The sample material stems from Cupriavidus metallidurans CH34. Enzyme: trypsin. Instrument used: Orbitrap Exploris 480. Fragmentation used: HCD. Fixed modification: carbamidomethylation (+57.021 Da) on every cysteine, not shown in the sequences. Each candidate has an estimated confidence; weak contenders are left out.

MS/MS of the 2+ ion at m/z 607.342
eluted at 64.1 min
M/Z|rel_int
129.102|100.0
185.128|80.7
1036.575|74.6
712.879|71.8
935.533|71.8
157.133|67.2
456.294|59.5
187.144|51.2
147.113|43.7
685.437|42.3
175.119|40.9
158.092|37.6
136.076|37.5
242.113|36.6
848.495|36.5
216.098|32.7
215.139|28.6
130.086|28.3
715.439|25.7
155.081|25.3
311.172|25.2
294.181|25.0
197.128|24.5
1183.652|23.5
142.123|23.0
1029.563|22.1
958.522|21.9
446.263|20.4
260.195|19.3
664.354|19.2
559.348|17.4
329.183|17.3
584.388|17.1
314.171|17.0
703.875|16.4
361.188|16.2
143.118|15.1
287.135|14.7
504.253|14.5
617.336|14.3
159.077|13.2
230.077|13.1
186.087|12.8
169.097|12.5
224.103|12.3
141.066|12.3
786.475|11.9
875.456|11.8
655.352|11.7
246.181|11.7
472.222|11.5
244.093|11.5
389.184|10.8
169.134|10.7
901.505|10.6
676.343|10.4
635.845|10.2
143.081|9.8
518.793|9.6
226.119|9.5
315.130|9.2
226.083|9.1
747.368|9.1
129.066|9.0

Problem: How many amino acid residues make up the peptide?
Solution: Residues: 13.

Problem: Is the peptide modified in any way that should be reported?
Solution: Yes. On the peptide: deamidation on N5.

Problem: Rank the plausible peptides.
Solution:
1) IAAGN[+0.9840]AGVIAEVK [0.98]

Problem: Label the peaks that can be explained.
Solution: {"129.102": "y1-H2O", "130.086": "y1-NH3", "147.113": "y1", "157.133": "a2", "185.128": "b2", "244.093": "int(AGN[+0.9840])", "246.181": "y2", "314.171": "int(IAE)", "315.130": "int(AAGN[+0.9840])", "446.263": "y4", "559.348": "y5", "715.439": "y7", "786.475": "y8", "901.505": "y9", "958.522": "y10", "1029.563": "y11"}

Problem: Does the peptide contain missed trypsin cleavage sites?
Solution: Missed sites: 0.

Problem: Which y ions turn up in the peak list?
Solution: y1, y2, y4, y5, y7, y8, y9, y10 and y11.